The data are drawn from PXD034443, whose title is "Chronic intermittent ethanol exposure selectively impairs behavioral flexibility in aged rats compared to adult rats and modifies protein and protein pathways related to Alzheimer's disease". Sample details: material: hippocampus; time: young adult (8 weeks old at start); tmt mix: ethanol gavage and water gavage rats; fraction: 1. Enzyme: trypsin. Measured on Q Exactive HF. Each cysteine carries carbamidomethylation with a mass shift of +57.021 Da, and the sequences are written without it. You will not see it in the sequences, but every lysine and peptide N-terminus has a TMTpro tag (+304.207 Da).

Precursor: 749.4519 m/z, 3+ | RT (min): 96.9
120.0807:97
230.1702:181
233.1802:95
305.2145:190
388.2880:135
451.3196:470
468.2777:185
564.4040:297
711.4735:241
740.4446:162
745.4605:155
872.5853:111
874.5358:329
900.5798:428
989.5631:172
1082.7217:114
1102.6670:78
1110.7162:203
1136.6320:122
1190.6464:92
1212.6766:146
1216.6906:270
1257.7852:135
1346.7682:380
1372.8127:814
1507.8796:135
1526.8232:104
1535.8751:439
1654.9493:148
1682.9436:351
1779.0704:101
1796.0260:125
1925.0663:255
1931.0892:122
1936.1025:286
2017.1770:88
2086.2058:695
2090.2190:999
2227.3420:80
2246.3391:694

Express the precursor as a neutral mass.
The expression (m/z − 1.00728) × 3 evaluates to 2245.334 Da.

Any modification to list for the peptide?
No.

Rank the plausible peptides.
YKPLFDYFIK (prob. 0.99)

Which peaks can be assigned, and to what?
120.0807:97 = Imm-F
230.1702:181 = unassigned
233.1802:95 = unassigned
305.2145:190 = whole tag
388.2880:135 = unassigned
451.3196:470 = y1
468.2777:185 = b1
564.4040:297 = y2
711.4735:241 = y3
740.4446:162 = unassigned
745.4605:155 = unassigned
872.5853:111 = a2
874.5358:329 = y4
900.5798:428 = b2
989.5631:172 = y5
1082.7217:114 = a4
1102.6670:78 = unassigned
1110.7162:203 = b4
1136.6320:122 = y6
1190.6464:92 = unassigned
1212.6766:146 = unassigned
1216.6906:270 = unassigned
1257.7852:135 = b5
1346.7682:380 = y8
1372.8127:814 = b6
1507.8796:135 = a7
1526.8232:104 = unassigned
1535.8751:439 = b7
1654.9493:148 = a8
1682.9436:351 = b8
1779.0704:101 = y9
1796.0260:125 = b9
1925.0663:255 = unassigned
1931.0892:122 = unassigned
1936.1025:286 = unassigned
2017.1770:88 = unassigned
2086.2058:695 = unassigned
2090.2190:999 = unassigned
2227.3420:80 = unassigned
2246.3391:694 = parent

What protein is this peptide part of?
Isoleucine--tRNA ligase, cytoplasmic (Iars1, F1LS86), residues 289 to 298.

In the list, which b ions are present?
b1, b2, b4, b5, b6, b7, b8 and b9.

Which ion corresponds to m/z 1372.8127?
Assignment for m/z 1372.8127: b6, i.e. the first 6 residues (YKPLFD), charge 1+.